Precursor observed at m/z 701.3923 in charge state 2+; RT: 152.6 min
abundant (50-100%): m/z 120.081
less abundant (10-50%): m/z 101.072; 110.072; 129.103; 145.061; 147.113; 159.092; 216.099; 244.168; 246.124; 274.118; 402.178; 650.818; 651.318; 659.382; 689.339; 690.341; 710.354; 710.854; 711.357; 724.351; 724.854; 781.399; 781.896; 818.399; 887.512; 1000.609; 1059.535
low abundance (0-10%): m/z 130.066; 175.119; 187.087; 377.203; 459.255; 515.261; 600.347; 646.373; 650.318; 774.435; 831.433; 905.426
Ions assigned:
immonium Q: 101.072
y(1)-H2O: 129.103
y(1): 147.113
immonium W: 159.092
a(2): 246.124
b(2): 274.118
y(3): 377.203
b(3): 402.178
b(4): 515.261
y(6): 646.373
y(7): 774.435
y(8): 887.512
y(9): 1000.609
ID: SWQILQGLVTEK
How sure: 99%
Molecular formula: C64H104N16O19; Calculated mass: 1400.7664 Da; Error: +2.6 ppm; Organism: Homo sapiens; Precursor neutral mass: 1400.770 Da

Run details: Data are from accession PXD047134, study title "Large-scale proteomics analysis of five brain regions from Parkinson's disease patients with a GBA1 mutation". Sample: Homo sapiens. Sample details: material: brain tissue; clinical group: idiopathic Parkinson's disease. Peptides were produced with trypsin as the protease. Mass spectrometer: Q Exactive HF. Fragmentation method: HCD.